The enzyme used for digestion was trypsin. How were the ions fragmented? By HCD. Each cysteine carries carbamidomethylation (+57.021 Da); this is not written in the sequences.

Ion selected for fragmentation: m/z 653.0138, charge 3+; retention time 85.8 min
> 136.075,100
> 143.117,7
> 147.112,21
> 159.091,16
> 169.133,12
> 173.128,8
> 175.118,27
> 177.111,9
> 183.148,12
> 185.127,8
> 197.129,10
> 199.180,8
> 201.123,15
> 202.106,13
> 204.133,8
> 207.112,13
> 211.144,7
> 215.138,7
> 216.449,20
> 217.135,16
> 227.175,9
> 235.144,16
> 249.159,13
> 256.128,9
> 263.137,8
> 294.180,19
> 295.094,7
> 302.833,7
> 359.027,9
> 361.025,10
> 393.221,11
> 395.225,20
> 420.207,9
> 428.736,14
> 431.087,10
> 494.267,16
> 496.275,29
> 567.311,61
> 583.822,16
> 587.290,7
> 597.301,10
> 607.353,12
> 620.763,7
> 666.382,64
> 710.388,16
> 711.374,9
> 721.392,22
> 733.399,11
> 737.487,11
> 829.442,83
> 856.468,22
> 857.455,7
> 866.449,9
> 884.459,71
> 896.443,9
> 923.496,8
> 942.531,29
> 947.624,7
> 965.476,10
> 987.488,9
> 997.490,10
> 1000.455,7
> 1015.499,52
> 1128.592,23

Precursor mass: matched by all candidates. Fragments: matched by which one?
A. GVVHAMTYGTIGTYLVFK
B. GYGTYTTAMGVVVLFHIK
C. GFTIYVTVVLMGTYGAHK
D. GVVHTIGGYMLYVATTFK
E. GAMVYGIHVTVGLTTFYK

D
Matching the b and y ions to the spectrum gives 4 for A, 2 for B, 1 for C, 15 for D and 3 for E.

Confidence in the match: almost certain, 99%
Peak annotations:
147.112 → y1
294.180 → y2
395.225 → y3
496.275 → y4
567.311 → y5
666.382 → y6
829.442 → y7
942.531 → y8
393.221 → b4
494.267 → b5
607.353 → b6
721.392 → b8
884.459 → b9
1015.499 → b10
1128.592 → b11
866.449 → b9-H2O
997.490 → b10-H2O
856.468 → a9
197.129 → int. TI-H2O
215.138 → int. TI
235.144 → int. YV-CO
263.137 → int. YV
136.075 → imm(Y)